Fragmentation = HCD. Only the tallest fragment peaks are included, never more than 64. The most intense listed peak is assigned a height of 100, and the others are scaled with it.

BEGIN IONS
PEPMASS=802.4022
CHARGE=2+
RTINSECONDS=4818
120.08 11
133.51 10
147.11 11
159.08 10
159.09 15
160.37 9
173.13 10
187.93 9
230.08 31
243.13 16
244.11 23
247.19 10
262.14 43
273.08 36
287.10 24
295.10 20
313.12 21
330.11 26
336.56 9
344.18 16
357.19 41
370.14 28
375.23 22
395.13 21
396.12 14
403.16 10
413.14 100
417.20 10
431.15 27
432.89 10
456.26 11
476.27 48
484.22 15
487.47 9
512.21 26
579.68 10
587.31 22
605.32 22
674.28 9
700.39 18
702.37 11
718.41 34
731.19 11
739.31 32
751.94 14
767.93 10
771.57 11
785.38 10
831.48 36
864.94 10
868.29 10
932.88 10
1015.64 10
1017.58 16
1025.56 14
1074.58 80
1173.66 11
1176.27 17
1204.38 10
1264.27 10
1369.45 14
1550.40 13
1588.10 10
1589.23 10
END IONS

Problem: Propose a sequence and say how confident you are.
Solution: [Carbamyl]-GGDGTVGWILETIDK
How sure: 99%
Could also be: none in contention

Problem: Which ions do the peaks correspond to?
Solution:
* 147.11 = y1
* 262.14 = y2
* 375.23 = y3
* 476.27 = y4
* 605.32 = y5
* 718.41 = y6
* 831.48 = y7
* 1017.58 = y8
* 1074.58 = y9
* 1173.66 = y10
* 273.08 = b3
* 330.11 = b4
* 431.15 = b5
* 587.31 = y5-H2O
* 700.39 = y6-H2O
* 413.14 = b5-H2O
* 512.21 = b6-H2O
* 403.16 = a5
* 159.08 = int GT
* 230.08 = int GDG
* 243.13 = int LE
* 244.11 = int GW
* 344.18 = int LET
* 357.19 = int GWI
* 456.26 = int VGWI
* 159.09 = imm(W)

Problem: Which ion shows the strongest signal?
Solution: The ion observed at m/z 413.14 is b5-H2O. It represents the first 5 residues (GGDGT), charge 1+ after loss of water.

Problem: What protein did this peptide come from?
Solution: Diacylglycerol kinase alpha (DGKA, P23743), residues 433 to 447.

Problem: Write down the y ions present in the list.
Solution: y1, y2, y3, y4, y5, y6, y7, y8, y9 and y10.